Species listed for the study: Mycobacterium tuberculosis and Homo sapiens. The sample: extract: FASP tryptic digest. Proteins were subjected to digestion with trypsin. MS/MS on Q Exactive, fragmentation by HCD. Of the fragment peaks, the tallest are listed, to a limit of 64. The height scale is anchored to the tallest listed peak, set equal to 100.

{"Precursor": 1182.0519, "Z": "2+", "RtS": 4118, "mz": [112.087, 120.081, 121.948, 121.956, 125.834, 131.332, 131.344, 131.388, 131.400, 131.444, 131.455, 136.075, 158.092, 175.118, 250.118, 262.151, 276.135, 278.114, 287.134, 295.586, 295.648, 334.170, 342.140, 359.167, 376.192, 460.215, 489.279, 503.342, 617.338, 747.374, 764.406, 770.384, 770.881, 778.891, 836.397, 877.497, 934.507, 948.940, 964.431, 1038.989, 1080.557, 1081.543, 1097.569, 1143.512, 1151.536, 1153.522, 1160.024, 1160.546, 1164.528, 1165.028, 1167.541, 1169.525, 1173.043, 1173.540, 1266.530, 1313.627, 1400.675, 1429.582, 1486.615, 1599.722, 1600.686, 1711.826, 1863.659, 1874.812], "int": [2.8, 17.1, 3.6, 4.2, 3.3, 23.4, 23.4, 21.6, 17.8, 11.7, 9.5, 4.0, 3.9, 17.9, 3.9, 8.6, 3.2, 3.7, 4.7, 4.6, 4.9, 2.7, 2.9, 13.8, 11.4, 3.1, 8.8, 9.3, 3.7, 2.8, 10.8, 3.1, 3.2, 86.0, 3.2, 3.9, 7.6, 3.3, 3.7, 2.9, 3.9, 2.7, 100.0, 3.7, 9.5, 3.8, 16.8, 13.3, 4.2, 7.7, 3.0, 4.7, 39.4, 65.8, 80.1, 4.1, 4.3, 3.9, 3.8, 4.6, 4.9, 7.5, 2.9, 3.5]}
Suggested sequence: ATNYNAGDRSTDYGIFQINSR
Probability: 99%
Elemental formula: C100H151N31O36; Calculated mass: 2362.0938 Da; Mass error: -1.9 ppm; Intensity explained: 71%; Backbone bonds with an ion: 14 of 20; Protein's organism: Homo sapiens; Precursor neutral mass: 2362.089 Da; Order not shown by the fragments: A1-N3, Y4-G7, T11-D12
Fragment assignments: 175.118: y1 | 262.151: y2 | 376.192: y3 | 489.279: y4 | 617.338: y5 | 764.406: y6 | 877.497: y7 | 934.507: y8 | 1097.569: y9 | 1313.627: y11 | 1400.675: y12 | 778.891: y13²⁺ | 836.397: y14²⁺ | 1038.989: y18²⁺ | 287.134: b3 | 1266.530: b12 | 1429.582: b13 | 1486.615: b14 | 1599.722: b15 | 1874.812: b17 | 158.092: y1-NH3 | 359.167: y3-NH3 | 747.374: y6-NH3 | 1080.557: y9-NH3 | 770.384: y13-NH3²⁺ | 1711.826: y15-NH3 | 948.940: y17-NH3²⁺ | 1173.043: prec-H2O²⁺ | 1173.540: prec-NH3²⁺ | 250.118: internal-NY-CO | 276.135: internal-FQ | 278.114: internal-NY | 460.215: internal-DRST | 112.087: imm(R-NH3) | 120.081: imm(F) | 136.075: imm(Y) | 770.881: y13-NH3²⁺ isotope